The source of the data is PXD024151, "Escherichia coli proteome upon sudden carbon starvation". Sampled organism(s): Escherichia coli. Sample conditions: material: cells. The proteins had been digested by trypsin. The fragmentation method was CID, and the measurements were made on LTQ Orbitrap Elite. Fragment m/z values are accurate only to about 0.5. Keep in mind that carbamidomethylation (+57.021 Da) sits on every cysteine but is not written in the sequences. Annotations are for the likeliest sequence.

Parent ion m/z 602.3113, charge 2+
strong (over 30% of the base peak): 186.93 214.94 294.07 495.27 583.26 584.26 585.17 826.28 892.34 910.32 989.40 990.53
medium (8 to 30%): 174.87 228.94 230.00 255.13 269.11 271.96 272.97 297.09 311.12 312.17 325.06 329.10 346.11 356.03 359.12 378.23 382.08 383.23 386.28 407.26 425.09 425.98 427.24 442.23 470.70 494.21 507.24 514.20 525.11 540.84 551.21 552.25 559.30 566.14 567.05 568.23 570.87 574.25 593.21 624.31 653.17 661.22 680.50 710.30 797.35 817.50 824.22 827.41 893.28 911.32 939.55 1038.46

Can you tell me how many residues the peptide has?
It contains 10 residues.

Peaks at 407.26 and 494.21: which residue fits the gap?
The difference is 86.95, which corresponds to serine (S), residue mass 87.03.

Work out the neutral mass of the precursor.
Subtract 1.00728 from the m/z and multiply the result by 2: 1202.608 Da.

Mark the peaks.
294.07 y2 | 407.26 y3 | 494.21 y4 | 551.21 y5 | 826.28 y7 | 989.40 y8 | 495.27 y8 2+ | 214.94 b2 | 378.23 b3 | 525.11 b4 | 653.17 b5 | 710.30 b6 | 797.35 b7 | 910.32 b8 | 1038.46 b9 | 892.34 b8-H2O | 186.93 a2 | 593.21 prec-H2O 2+ | 552.25 y5 isotope | 827.41 y7 isotope | 911.32 b8 isotope | 990.53 y8 isotope

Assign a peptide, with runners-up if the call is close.
- TLYM(ox)QGSLKF [high]

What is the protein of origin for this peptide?
Fe(3+) dicitrate transport protein FecA (fecA, P13036), residues 765 to 774.